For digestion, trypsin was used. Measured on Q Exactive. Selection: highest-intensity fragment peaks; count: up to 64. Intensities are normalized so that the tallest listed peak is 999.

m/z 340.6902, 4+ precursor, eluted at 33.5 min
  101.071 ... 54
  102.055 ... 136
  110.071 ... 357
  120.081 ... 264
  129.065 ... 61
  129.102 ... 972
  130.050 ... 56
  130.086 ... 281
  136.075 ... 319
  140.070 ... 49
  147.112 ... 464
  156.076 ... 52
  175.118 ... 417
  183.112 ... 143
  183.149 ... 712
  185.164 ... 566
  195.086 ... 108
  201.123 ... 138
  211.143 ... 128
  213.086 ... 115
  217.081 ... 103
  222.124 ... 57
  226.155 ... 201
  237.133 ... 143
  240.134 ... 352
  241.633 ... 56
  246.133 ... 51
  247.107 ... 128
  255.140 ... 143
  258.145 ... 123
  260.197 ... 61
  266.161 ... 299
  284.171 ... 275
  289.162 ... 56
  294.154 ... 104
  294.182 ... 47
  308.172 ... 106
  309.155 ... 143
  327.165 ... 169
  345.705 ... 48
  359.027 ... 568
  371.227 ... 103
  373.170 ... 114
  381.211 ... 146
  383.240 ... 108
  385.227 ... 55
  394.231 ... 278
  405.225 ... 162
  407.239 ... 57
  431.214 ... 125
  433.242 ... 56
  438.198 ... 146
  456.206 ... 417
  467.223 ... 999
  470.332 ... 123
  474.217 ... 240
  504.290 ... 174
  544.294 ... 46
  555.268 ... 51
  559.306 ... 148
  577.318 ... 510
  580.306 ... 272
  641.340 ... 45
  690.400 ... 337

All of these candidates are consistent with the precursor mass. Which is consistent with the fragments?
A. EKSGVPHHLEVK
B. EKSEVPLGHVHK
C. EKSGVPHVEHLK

Choice B (EKSEVPLGHVHK). Matched ions (b and y): 2 for A, 10 for B and 3 for C.

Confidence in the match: 0.99
Marked peaks: 102.055 a1 | 110.071 imm(H) | 129.102 y1-H2O | 130.086 y1-NH3 | 147.112 y1 | 240.134 b2-H2O | 258.145 b2 | 266.161 y2-H2O | 284.171 y2 | 289.162 y5++ | 294.154 int GHV | 308.172 int LGH | 327.165 b3-H2O | 345.705 y6++ | 383.240 y3 | 394.231 y7++ | 405.225 int PLGH | 407.239 int LGHV | 431.214 int GHVH | 456.206 b4-H2O | 474.217 b4 | 504.290 int PLGHV | 555.268 b5-H2O | 577.318 y5 | 690.400 y6